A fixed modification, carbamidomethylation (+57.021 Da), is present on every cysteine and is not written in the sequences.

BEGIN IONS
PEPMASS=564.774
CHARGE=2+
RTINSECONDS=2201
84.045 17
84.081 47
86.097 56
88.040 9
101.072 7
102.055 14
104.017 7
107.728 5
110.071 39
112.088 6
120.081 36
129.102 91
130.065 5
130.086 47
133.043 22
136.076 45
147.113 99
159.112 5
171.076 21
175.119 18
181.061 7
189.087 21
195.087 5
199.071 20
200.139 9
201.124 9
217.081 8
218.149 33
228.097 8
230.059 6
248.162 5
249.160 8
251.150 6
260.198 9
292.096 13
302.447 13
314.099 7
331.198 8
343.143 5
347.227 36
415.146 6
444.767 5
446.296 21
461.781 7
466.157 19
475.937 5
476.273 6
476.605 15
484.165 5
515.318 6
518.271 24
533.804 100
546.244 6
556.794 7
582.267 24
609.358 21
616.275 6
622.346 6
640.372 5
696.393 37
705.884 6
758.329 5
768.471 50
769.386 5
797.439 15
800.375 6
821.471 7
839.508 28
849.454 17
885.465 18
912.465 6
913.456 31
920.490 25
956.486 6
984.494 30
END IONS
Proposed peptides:
- ESDTSYVSLK - 99%
Elemental formula: C48H77N11O20
Explained intensity: 45%
Protein's organism: Homo sapiens
Measured neutral mass: 1127.533 Da
Order not shown by the fragments: E1-S2
Peak labels: 147.11 is y(1) +K | 260.20 is y(2) +L | 347.23 is y(3) +S | 446.30 is y(4) +V | 609.36 is y(5) +Y | 696.39 is y(6) +S | 797.44 is y(7) +T | 912.47 is y(8) +D | 217.08 is b(2) +ES | 129.10 is y(1)-H2O | 130.09 is y(1)-NH3 | 199.07 is b(2)-H2O | 314.10 is b(3)-H2O | 415.15 is b(4)-H2O | 102.06 is a(1) | 189.09 is a(2) | 84.05 is imm(E-H2O) | 84.08 is imm(K-NH3) | 86.10 is imm(L/I) | 88.04 is imm(D) | 136.08 is imm(Y)

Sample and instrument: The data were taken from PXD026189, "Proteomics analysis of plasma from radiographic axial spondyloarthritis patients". Source organism: Homo sapiens. The proteins had been digested by trypsin. The instrument in this experiment was Q Exactive HF.